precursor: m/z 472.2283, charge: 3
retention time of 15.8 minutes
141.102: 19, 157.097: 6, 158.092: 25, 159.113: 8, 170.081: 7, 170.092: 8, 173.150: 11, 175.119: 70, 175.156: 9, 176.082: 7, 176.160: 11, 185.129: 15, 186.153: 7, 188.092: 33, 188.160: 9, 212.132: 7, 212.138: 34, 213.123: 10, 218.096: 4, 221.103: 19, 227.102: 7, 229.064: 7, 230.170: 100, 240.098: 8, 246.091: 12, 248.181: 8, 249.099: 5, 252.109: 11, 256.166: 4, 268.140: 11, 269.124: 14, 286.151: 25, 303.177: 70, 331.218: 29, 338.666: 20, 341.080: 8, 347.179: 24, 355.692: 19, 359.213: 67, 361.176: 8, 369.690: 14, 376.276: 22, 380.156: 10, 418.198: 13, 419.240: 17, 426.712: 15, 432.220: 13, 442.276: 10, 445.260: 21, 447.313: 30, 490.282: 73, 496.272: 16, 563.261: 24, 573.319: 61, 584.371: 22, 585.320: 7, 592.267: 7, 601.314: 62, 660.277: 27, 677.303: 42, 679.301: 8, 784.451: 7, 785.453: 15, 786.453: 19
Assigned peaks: 175.12 -> y1 +R, 303.18 -> y2 +Q, 432.22 -> y3 +E, 563.26 -> y4 +M, 677.30 -> y5 +N, 359.21 -> b1 +(tmt)-E, 601.31 -> b3 +NQ, 369.69 -> b4(2+) +H, 426.71 -> b5(2+) +N, 158.09 -> y1-17, 286.15 -> y2-17, 660.28 -> y5-17, 361.18 -> b4-17(2+), 418.20 -> b5-17(2+), 331.22 -> a1, 445.26 -> a2, 573.32 -> a3, 218.10 -> int. NM-28, 246.09 -> int. NM, 252.11 -> int. HN, 230.17 -> whole tag
Putative IDs:
#1 (tmt)-ENQHNMEQR, 0.99
Mods: a TMT 6/10/11-plex tag on the N-terminus | Elemental formula: C53[13C]4H92N19[15N]O20S | Calculated monoisotopic mass: 1413.6622 Da | Cleavages seen: 7 of 8 | Protein match: Caveolae-associated protein 2 (Cavin2, Q63918) | Observed mass: 1413.663 Da | Stretches of unproven order: N2-Q3

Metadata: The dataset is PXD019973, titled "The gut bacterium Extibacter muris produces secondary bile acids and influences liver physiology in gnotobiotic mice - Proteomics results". Source organism: Mus musculus. Experimental condition: material: liver. Protease: trypsin. Data acquired on Q Exactive HF.